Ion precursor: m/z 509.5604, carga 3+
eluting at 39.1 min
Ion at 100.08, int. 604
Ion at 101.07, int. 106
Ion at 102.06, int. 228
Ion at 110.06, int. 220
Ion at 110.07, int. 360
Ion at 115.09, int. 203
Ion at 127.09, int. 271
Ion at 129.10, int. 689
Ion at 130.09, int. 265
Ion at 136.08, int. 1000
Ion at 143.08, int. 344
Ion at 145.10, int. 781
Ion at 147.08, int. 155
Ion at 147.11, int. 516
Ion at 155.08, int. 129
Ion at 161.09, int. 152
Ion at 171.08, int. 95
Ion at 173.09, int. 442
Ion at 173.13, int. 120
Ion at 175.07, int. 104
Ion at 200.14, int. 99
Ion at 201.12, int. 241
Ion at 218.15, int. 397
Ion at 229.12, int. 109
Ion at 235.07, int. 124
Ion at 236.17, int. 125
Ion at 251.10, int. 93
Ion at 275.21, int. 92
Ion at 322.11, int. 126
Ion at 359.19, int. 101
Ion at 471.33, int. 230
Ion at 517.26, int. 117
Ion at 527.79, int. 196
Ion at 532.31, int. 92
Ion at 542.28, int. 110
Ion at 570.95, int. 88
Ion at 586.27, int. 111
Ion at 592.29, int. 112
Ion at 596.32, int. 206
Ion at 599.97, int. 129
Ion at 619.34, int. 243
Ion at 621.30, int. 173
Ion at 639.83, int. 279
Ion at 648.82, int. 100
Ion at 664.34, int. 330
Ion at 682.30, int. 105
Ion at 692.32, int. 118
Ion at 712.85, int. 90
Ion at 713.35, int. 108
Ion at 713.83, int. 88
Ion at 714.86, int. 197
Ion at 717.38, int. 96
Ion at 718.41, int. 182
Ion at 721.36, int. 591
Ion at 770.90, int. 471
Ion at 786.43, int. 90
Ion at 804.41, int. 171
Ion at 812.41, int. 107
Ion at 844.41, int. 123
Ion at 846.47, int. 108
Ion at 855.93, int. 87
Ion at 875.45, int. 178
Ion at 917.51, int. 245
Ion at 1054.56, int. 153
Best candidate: YDEM[Oxidation]ADEADPVKK [good, 90%]
Modifications: oxidation on M4; Precursor error: -0.8 ppm; Explained intensity: 24%; Bond coverage: 4 of 12; Measured neutral mass: 1525.659 Da
Fragment annotation:
* 102.06 = imm E
* 129.10 = y1-H2O+
* 130.09 = y1-NH3+
* 136.08 = imm Y
* 147.11 = y1+
* 236.17 = y4++
* 251.10 = a2+
* 275.21 = y2+
* 471.33 = y4+
* 682.30 = y12++
Likely interfering peptide: ATSSM[Oxidation]VYSHHAQVSNSIAK (4+, m/z 509.25): b2+ 173.09, y2+ 218.15, y5+ 532.31, y6+ 619.34, y7+ 718.41, y8+ 846.47, y9+ 917.51, y10+ 1054.56

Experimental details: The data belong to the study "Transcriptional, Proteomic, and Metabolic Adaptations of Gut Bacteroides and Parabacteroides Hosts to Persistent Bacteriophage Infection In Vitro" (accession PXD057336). Protein cleavage by trypsin. Spectra were acquired by HCD fragmentation; the instrument was Orbitrap Exploris 480.